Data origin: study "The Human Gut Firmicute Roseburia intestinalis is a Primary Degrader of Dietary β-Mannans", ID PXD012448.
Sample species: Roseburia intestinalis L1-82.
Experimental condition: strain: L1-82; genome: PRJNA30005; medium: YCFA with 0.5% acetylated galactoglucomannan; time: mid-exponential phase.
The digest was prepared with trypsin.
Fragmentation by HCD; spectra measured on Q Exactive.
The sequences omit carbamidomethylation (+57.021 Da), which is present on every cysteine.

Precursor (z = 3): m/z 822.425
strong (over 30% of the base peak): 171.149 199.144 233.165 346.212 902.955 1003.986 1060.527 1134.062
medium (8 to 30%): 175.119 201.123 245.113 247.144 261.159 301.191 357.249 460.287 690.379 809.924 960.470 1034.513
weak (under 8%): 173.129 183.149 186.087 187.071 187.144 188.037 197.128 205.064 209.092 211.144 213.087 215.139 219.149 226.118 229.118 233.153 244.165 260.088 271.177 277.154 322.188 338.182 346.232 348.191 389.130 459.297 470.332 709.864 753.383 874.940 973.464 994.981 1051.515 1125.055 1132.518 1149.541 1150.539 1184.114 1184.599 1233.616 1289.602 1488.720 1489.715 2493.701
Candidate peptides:
1) VVFISDGEISLRDQSETETAIR [99%]
Modified residues: none; Chemical formula: C105H173N29O39; Monoisotopic mass: 2464.2445 Da; From protein: von Willebrand factor type A domain protein (RIL182_02788, C7GEF2); Residues: 136-157; Order not shown by the fragments: G7-E8, L11-R12, Q14-E16, T17-E18, T19-I21
Explained peaks:
a(2)+	171.149
int(IS-CO)	173.129
y(1)+	175.119
int(GE)	187.071
b(2)+	199.144
int(IS)	201.123
int(VF-CO)	219.149
int(FI-CO)	233.165
int(VF)	247.144
int(SDG)	260.088
int(FI)	261.159
y(2)-NH3+	271.177
b(3)+	346.212
int(FIS)	348.191
int(SDGE)	389.130
b(4)+	459.297
y(4)+	460.287
y(6)+	690.379
y(12)++	709.864
y(13)++	753.383
y(14)++	809.924
y(16)++	902.955
y(17)++	960.470
b(18)-NH3++	994.981
y(18)++	1003.986
y(9)+	1034.513
y(19)-H2O++	1051.515
y(19)++	1060.527
y(20)-H2O++	1125.055
y(10)-NH3+	1132.518
y(20)++	1134.062
y(10)+	1149.541
y(10)+ 13C	1150.539
y(13)-NH3+	1488.720
y(13)-NH3+ 13C	1489.715